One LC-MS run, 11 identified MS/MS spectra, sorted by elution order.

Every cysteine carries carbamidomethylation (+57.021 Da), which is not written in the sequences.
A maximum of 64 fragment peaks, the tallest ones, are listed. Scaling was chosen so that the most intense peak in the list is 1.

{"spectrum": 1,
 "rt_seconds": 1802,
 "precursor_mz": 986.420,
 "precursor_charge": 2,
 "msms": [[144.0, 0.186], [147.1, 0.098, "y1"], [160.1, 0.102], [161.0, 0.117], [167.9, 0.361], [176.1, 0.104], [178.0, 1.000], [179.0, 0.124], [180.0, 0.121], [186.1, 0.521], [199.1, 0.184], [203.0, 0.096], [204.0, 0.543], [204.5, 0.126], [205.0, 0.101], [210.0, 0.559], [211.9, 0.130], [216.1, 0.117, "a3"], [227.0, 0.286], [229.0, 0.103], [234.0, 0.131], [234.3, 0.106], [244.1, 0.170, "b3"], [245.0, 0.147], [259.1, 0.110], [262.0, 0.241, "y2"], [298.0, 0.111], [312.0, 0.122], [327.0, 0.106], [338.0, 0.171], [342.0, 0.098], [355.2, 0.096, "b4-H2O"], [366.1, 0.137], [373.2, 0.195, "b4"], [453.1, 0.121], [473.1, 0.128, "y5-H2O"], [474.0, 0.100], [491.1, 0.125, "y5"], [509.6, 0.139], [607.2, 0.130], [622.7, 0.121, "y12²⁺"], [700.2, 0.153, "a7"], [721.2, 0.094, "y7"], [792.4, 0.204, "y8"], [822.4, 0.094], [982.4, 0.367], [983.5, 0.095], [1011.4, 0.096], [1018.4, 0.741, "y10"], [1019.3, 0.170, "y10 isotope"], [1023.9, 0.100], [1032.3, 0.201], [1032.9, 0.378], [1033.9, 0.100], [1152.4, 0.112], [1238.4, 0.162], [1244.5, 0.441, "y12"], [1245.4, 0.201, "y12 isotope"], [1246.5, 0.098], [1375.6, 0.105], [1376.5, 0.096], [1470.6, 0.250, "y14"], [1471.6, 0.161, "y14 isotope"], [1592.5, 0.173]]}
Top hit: SGVEEPEPEPEATEGDGDK (secure)
PTMs: none

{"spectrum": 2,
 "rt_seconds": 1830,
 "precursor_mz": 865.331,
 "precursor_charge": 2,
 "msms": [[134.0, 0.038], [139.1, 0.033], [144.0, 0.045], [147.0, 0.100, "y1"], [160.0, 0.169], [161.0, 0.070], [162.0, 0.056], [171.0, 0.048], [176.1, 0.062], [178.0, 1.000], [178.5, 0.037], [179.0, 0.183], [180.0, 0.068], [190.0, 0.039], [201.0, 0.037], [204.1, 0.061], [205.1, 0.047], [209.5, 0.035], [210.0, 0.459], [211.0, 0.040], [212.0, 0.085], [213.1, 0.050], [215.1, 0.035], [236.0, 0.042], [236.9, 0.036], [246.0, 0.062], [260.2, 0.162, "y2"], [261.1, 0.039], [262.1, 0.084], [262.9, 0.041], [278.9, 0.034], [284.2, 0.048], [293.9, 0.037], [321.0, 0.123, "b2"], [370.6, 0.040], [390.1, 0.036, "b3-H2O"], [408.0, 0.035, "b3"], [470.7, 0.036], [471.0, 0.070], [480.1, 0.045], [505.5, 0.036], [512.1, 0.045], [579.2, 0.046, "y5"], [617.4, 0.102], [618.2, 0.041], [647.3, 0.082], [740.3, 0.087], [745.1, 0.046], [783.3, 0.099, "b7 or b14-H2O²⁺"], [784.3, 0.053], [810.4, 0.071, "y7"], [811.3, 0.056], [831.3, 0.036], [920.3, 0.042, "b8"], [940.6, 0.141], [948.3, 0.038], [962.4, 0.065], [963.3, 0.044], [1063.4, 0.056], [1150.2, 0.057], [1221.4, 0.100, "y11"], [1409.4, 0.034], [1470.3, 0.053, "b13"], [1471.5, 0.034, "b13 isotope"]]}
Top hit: CCSTGCGHACFGDIK (probable)
PTMs: only the fixed ones

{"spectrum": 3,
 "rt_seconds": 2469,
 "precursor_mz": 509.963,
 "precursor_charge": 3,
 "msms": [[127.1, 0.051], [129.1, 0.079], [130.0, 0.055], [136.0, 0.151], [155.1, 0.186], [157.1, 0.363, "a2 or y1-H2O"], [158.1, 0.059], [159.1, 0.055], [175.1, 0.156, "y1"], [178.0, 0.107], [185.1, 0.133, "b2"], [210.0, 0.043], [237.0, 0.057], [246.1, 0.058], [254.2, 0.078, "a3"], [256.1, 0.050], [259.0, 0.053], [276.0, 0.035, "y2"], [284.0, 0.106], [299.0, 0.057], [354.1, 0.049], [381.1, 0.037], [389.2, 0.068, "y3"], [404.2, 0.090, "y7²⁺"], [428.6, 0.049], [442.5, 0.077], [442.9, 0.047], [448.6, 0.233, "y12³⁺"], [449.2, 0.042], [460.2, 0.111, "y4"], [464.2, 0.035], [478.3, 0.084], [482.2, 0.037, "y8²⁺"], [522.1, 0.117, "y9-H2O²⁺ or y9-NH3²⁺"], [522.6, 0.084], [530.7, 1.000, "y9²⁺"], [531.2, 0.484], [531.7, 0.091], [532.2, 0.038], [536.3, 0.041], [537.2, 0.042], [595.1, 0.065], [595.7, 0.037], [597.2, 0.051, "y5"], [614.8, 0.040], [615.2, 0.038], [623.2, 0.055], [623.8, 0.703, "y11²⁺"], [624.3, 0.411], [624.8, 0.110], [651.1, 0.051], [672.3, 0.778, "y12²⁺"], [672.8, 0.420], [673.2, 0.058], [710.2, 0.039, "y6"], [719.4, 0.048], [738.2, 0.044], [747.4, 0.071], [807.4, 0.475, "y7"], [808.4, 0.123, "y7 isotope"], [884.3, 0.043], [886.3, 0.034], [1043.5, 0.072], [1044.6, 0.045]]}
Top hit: ALPGEPRPLHALTR (secure)
PTMs: none

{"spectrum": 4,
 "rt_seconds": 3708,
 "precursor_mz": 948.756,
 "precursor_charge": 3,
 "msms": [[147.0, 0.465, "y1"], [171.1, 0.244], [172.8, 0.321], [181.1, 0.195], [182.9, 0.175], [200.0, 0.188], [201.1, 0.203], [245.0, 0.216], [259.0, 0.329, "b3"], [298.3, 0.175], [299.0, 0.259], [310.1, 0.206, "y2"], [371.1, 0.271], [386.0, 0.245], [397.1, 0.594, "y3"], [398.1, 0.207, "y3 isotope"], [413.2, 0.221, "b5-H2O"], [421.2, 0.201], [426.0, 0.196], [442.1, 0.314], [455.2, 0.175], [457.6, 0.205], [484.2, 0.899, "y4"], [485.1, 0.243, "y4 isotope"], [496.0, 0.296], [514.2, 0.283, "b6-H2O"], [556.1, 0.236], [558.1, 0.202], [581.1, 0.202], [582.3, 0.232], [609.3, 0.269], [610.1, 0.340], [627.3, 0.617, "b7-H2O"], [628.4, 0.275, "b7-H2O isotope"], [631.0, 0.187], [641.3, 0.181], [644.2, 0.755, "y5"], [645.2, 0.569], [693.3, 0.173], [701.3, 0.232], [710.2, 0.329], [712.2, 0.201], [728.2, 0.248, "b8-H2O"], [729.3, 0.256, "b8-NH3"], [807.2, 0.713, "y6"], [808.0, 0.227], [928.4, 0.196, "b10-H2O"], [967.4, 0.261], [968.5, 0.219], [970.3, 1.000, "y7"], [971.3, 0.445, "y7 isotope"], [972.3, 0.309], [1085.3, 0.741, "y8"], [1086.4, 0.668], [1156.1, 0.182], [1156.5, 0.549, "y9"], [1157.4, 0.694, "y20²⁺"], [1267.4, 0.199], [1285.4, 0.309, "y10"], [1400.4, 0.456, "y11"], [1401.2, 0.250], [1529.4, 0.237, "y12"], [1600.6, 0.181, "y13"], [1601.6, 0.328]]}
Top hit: SGNTATLTISGLQAEDEADYYCSSYK (secure)
PTMs: only the fixed ones

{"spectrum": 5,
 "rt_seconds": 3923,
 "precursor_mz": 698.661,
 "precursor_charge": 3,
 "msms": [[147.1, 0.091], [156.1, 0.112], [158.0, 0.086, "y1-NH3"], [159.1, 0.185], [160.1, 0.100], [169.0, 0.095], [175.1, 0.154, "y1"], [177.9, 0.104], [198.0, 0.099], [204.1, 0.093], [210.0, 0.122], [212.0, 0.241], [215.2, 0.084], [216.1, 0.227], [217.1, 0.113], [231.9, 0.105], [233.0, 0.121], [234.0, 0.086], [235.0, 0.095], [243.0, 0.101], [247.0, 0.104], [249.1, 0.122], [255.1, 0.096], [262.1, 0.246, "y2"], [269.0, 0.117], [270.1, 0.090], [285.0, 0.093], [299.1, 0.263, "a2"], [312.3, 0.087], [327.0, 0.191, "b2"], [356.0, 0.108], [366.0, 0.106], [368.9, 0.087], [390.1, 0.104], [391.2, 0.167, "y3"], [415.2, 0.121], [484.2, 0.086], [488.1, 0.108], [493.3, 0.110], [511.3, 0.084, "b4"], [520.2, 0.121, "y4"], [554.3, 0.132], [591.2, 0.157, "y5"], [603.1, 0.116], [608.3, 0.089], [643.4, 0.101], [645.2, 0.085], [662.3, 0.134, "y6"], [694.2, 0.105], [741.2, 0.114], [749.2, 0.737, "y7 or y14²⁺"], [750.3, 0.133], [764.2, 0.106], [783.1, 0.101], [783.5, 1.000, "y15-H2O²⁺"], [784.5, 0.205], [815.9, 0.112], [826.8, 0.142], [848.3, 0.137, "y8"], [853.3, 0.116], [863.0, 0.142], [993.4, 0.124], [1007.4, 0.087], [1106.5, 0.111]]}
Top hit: YYLASVESADFVSAAEESR (secure)
PTMs: none

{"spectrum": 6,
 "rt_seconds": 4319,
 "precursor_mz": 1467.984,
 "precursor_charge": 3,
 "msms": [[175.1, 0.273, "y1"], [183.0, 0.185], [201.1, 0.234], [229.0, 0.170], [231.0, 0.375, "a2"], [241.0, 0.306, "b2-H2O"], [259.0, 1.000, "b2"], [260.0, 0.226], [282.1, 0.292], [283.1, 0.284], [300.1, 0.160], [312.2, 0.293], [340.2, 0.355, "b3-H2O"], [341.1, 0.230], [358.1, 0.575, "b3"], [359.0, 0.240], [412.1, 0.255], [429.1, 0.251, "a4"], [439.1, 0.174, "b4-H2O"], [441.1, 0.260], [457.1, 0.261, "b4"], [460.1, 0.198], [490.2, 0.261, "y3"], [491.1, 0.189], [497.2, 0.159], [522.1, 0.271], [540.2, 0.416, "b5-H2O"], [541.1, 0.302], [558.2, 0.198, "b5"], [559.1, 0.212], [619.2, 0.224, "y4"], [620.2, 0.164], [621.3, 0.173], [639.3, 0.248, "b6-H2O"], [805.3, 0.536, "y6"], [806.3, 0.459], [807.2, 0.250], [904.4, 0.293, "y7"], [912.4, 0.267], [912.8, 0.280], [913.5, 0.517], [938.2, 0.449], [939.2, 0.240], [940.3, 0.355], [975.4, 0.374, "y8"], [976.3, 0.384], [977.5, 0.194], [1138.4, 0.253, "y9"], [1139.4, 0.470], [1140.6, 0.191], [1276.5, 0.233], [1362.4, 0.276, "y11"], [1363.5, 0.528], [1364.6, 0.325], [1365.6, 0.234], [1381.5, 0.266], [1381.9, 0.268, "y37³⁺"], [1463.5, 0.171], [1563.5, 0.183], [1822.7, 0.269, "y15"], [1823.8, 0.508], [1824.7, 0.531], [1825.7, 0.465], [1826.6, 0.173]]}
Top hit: EEVVTVGNSVDQGLSQPTDDSCFDPYTVSHYAVGEEWER (probable)
PTMs: only the fixed ones

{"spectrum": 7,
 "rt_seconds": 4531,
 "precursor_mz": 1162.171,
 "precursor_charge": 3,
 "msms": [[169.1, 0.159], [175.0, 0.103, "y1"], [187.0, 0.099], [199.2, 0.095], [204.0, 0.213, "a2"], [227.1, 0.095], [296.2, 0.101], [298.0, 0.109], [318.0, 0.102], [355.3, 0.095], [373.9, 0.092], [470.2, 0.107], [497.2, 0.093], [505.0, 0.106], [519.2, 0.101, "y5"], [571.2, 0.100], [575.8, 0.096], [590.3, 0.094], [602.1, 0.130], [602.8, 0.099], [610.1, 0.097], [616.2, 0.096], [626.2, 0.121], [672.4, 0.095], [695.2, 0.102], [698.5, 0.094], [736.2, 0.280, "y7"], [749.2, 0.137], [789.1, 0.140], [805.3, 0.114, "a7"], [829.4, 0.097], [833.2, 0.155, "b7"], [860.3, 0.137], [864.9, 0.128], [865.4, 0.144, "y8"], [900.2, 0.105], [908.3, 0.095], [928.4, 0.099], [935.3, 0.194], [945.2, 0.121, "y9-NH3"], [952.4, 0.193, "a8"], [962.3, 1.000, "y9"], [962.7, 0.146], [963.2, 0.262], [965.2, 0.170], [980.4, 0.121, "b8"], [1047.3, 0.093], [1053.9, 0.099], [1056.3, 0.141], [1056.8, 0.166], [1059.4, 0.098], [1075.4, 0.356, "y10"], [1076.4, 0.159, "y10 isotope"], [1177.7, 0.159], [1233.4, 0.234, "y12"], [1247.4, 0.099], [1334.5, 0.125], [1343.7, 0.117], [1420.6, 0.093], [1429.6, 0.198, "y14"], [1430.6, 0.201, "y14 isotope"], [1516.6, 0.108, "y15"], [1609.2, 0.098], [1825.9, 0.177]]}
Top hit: CAPGYFHFPLCQLCGCSPVGTLPEGCDATGR (probable)
PTMs: only the fixed ones

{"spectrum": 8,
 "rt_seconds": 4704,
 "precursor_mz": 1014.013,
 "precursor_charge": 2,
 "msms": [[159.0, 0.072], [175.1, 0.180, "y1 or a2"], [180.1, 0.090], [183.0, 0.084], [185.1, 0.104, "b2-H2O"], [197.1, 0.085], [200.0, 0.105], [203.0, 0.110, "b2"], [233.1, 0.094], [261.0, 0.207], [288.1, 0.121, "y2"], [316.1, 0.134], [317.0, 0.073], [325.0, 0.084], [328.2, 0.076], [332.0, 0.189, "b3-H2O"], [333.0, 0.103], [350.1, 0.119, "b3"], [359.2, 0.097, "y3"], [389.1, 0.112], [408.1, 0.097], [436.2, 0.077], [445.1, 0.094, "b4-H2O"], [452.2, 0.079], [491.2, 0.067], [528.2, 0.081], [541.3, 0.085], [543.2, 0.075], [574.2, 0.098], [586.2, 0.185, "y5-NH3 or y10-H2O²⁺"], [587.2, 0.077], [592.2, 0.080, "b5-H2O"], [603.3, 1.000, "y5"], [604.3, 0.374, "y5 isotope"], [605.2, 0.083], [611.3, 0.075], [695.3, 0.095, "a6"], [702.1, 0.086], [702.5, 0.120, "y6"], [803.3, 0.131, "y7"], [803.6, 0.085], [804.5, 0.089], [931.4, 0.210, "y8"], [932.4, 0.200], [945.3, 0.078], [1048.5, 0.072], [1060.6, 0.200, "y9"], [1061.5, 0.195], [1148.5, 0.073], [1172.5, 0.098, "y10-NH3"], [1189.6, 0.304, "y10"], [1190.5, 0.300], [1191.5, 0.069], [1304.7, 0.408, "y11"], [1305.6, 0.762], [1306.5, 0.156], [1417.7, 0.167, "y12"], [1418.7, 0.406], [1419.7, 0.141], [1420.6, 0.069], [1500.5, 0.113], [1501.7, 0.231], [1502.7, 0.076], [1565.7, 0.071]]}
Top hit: TTFLM(ox)IDEEQTVPFALR (secure)
PTMs: oxidation on M5

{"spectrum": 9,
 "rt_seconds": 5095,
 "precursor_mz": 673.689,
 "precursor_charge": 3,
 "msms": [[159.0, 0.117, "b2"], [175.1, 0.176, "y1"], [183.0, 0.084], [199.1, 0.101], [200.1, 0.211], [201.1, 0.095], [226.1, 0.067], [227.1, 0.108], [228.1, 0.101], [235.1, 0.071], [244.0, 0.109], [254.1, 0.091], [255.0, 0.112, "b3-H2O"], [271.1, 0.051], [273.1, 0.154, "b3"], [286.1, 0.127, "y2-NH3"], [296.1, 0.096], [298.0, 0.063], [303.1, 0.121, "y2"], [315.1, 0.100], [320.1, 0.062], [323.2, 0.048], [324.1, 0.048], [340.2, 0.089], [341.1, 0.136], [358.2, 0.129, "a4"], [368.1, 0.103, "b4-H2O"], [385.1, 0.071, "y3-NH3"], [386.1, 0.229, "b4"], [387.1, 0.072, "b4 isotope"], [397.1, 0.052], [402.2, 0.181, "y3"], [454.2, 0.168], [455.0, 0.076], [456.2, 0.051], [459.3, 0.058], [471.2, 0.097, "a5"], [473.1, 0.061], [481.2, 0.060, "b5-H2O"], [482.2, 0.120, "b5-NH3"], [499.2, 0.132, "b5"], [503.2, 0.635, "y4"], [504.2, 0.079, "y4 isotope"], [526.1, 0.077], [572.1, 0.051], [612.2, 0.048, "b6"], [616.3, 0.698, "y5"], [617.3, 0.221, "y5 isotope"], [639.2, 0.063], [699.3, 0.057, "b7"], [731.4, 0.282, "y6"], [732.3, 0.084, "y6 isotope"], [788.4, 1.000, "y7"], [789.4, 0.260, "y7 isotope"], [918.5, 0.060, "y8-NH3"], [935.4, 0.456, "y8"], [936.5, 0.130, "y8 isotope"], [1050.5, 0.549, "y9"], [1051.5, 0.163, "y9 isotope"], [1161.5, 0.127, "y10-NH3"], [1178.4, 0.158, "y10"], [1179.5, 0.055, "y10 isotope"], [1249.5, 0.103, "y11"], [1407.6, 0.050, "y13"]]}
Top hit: GTNLLLSAAQDFGDITVQR (secure)
PTMs: none

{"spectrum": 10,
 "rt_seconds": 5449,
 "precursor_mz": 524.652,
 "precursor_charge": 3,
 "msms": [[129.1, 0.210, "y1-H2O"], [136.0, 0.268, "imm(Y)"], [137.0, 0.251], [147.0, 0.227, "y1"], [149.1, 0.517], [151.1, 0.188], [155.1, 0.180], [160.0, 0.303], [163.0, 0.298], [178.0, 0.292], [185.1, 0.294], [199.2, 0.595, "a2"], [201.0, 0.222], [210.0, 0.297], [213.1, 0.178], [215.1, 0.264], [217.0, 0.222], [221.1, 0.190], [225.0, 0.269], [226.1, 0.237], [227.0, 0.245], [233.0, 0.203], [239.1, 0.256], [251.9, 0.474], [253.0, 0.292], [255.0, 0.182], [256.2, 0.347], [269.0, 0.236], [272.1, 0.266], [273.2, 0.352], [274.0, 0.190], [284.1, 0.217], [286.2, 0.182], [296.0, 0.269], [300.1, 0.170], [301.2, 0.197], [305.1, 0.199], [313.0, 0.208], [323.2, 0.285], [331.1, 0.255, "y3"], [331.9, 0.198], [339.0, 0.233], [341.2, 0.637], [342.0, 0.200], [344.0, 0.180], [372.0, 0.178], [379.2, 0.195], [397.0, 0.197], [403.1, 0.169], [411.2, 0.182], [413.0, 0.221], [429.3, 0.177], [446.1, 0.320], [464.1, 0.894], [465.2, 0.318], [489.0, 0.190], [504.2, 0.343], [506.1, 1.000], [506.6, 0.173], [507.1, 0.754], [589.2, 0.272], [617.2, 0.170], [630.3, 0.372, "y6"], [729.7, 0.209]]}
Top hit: LLPGADYLVSVIALK (probable)
PTMs: none

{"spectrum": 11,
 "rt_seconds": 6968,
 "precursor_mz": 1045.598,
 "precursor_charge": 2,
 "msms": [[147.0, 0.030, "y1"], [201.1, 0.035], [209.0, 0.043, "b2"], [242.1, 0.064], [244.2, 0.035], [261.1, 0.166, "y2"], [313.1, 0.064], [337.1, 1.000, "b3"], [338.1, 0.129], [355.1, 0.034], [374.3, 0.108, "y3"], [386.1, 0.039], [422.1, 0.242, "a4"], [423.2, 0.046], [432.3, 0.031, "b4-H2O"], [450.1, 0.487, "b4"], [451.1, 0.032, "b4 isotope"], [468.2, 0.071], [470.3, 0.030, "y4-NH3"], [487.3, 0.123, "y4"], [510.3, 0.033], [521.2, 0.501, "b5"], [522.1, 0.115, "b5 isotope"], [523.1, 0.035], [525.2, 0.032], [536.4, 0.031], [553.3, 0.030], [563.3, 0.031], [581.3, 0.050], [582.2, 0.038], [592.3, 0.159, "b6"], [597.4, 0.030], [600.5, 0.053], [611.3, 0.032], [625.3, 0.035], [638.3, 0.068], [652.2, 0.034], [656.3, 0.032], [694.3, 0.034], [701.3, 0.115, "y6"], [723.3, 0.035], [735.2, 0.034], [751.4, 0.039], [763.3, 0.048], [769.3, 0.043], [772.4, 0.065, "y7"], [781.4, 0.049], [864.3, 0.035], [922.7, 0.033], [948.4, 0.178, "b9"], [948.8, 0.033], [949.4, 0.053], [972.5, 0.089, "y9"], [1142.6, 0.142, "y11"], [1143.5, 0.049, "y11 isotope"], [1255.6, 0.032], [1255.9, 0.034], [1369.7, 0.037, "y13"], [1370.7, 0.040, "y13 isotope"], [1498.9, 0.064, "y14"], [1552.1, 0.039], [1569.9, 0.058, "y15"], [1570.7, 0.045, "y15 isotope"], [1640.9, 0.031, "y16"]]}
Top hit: (pyro)-QPQLAAENLGISLATLLLNK (secure)
PTMs: cyclisation to pyroglutamate on the N-terminus

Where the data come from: enzyme=trypsin. The technique used to fragment the peptides was HCD. Low-resolution MS/MS; allow 0.5 m/z on fragment masses.